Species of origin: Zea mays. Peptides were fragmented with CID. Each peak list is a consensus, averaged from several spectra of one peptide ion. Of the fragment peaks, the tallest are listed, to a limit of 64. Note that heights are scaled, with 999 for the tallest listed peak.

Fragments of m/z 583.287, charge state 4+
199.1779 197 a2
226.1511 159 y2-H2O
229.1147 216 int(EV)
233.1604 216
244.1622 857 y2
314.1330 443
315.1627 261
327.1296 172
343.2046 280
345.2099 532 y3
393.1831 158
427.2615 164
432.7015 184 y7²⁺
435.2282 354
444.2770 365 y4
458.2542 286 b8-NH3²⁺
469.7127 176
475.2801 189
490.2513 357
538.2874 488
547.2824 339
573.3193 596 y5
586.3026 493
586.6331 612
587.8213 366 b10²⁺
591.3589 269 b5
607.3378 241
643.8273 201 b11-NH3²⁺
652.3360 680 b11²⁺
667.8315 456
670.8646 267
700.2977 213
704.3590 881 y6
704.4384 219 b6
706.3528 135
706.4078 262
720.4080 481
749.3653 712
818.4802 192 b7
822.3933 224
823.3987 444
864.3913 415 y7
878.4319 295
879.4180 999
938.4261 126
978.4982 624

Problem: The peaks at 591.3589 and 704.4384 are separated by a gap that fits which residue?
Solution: Peak-to-peak difference 113.0795; matches leucine or isoleucine (L/I), residue mass 113.0841.

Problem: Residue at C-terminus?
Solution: Lysine, K.

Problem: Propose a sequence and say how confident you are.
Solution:
1. ILNHLINNQNEYC[Carbamidomethyl]MEVTPK | 99%

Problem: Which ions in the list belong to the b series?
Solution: b5, b6, b7, b10 and b11.

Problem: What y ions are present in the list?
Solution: y2, y3, y4, y5, y6 and y7.